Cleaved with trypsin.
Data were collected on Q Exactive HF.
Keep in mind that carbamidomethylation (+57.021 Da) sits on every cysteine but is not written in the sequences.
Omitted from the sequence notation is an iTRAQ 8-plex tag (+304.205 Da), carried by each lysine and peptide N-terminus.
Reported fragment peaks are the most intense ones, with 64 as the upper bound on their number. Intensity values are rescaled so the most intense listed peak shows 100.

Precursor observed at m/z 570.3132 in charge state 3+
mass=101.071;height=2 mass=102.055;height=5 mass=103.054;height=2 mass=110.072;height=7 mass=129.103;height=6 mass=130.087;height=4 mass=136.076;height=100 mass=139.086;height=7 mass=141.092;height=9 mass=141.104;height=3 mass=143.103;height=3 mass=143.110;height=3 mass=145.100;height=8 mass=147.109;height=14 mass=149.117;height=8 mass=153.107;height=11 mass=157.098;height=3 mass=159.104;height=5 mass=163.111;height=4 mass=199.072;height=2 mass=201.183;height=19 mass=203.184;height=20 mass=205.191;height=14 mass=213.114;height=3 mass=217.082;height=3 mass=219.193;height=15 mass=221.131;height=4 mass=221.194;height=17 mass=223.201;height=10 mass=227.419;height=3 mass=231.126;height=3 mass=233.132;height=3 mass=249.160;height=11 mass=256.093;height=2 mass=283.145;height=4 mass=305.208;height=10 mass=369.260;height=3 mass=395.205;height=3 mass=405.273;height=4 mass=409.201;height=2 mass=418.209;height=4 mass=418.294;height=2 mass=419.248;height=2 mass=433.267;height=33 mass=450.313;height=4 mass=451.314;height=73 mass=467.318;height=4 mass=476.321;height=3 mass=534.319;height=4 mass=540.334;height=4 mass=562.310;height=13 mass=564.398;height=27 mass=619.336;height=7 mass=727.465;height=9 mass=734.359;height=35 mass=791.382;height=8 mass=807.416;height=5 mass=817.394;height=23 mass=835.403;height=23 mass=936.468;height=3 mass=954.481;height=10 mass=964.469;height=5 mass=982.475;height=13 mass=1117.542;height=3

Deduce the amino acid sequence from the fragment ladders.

Precursor m/z 570.3132, charge 3+, neutral mass 1707.918 Da.

y ions, from the C-terminus, starting at water plus a proton (19.018):
y1 451.314: +432.296 = K(+304.21)
y2 564.398: +113.084 = L/I
y3 727.465: +163.067 = Y
Between the last y ion and the whole peptide (MH+): 981.46 = an unread stretch

b ladder as read from the N-terminus, with a proton (1.007) as the base:
b1 433.267: +432.260 = Q with the terminal +304.21
b2 562.310: +129.043 = E
b3 619.336: +57.026 = G
b4 734.359: +115.023 = D
b5 835.403: +101.044 = T
b6 982.475: +147.072 = F
The gap from the last b ion to the whole peptide (MH+, less water) is 708.44, which corresponds to an unread stretch

The match is the peptide QEGDTFYIK. Its calculated mass is 1707.929 Da. Note that the steps do not separate L from I.

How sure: 0.99
Fragment ions:
- 101.071: imm. Q
- 102.055: imm. E
- 136.076: imm. Y
- 199.072: internal-DT-H2O
- 217.082: internal-DT
- 305.208: cleaved tag
- 405.273: a1
- 433.267: b1
- 451.314: y1
- 534.319: a2
- 562.310: b2
- 564.398: y2
- 619.336: b3
- 727.465: y3
- 734.359: b4
- 817.394: b5-H2O
- 835.403: b5
- 954.481: a6
- 964.469: b6-H2O
- 982.475: b6